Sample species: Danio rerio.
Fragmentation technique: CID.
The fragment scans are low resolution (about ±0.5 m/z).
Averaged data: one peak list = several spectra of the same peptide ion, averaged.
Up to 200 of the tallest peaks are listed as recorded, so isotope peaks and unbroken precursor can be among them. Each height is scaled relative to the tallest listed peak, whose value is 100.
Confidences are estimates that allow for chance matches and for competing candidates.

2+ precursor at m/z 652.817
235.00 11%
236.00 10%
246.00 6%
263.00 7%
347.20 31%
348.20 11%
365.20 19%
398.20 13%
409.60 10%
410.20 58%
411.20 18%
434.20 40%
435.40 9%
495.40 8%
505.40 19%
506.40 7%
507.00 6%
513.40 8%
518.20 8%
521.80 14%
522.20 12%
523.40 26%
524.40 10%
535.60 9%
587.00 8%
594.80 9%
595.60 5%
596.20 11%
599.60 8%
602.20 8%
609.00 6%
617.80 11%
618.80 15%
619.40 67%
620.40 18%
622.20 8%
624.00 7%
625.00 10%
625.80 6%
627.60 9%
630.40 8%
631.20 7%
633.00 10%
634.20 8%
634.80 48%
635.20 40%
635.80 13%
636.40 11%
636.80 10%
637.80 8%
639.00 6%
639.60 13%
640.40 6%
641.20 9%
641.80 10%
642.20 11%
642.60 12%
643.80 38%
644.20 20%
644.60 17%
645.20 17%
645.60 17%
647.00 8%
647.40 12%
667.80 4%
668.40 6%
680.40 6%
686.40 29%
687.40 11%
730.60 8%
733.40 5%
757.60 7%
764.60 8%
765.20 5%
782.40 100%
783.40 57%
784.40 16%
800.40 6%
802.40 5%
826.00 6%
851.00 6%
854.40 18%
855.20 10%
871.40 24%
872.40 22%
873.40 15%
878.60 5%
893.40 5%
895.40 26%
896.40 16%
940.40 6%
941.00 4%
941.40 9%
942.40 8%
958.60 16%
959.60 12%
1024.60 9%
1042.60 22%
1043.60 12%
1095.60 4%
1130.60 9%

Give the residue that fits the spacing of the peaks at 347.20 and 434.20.
Observed 87.00, residue mass 87.03, matched to serine (S).

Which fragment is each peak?
782.40 y7, 619.40 y6, 410.20 b3, 783.40 y7 iso1, 434.20 y4, 643.80 precursor-H2O(2+), 347.20 y3, 686.40 b5, 523.40 b4, 895.40 y8, 871.40 b7, 1042.60 y9, 505.40 y5 or b4-H2O, 411.20 b3 iso1, 620.40 y6 iso1, 854.40 b7-NH3, 896.40 y8 iso1, 958.60 b8, 521.80 y9(2+), 1043.60 y9 iso1, 959.60 b8 iso1, 235.00 a2, 687.40 b5 iso1, 524.40 b4 iso1, 941.40 b8-NH3, 1130.60 b10, 435.40 y4 iso1, 495.40 a4, 263.00 b2, 668.40 b5-H2O, 940.40 b8-H2O, 800.40 b6, 878.60 y8-NH3

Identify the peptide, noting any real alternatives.
DFFLYNASTAR (99%)

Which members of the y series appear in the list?
y3, y4, y6, y7, y8 and y9.